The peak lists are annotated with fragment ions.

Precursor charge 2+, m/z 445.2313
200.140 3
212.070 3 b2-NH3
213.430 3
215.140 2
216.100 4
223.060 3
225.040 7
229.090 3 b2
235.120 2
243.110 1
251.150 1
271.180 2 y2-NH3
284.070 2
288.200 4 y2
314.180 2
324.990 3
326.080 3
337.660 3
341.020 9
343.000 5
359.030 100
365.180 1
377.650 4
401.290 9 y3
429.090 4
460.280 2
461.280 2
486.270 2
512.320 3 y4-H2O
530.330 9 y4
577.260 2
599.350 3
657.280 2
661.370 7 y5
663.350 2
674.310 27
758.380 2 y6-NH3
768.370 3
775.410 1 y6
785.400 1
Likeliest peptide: NNMELIR [secure, 99%]
Elemental formula: C36H64N12O12S; Share of listed intensity explained: 17%; Bonds covered: 5 of 6; Neutral mass: 888.448 Da; Termini: one end was not made by the enzyme

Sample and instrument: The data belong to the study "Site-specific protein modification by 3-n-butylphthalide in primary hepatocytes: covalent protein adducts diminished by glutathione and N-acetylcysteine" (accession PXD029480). The analysed material came from Rattus norvegicus. Cleavage enzyme: trypsin. Acquisition was done on Q Exactive HF-X.